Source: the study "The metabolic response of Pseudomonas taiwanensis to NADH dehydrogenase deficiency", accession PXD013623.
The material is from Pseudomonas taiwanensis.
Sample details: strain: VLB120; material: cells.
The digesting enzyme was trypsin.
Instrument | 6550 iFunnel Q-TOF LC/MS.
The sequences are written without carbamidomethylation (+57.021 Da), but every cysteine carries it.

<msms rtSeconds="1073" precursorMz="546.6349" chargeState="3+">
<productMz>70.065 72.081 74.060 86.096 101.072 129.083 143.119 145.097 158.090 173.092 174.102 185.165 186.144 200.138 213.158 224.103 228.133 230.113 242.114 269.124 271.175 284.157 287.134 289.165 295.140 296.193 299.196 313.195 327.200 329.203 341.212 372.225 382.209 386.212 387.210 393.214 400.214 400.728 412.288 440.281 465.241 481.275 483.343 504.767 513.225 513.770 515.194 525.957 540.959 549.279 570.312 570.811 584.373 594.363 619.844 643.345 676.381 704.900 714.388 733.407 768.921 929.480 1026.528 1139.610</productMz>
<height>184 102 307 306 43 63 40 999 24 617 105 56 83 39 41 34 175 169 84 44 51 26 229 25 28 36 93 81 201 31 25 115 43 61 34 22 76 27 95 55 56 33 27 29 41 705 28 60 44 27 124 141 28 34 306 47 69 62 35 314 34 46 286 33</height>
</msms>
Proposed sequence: TAGGIVLPGSAAEKPNR - confident, 99%
Molecular formula: C70H120N22O23
Monoisotopic mass: 1636.8897 Da
Share of listed intensity explained: 85%
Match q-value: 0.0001
Precursor neutral mass: 1636.883 Da
Labelled peaks: 70.065 -> immonium P, 72.081 -> immonium V, 74.060 -> a1, 86.096 -> immonium L/I, 145.097 -> a2, 158.090 -> y1-NH3, 173.092 -> b2, 185.165 -> internal-IV-CO, 213.158 -> internal-IV, 224.103 -> internal-PGS-H2O, 228.133 -> internal-GGI, 230.113 -> b3, 242.114 -> internal-PGS, 269.124 -> b4-H2O, 287.134 -> b4, 289.165 -> y2, 327.200 -> internal-GGIV, 372.225 -> a5, 382.209 -> b5-H2O, 386.212 -> y3, 393.214 -> y7++, 400.214 -> b5, 465.241 -> y9++, 481.275 -> b6-H2O, 504.767 -> y10-H2O++, 513.225 -> internal-PGSAAE, 513.770 -> y10++, 540.959 -> parent-NH3+++, 570.312 -> y11++, 570.811 -> y11++ isotope, 594.363 -> b7-H2O, 619.844 -> y12++, 643.345 -> y5, 676.381 -> y13++, 704.900 -> y14++, 714.388 -> y6, 733.407 -> y15++, 768.921 -> y16++, 929.480 -> y9, 1026.528 -> y10, 1139.610 -> y11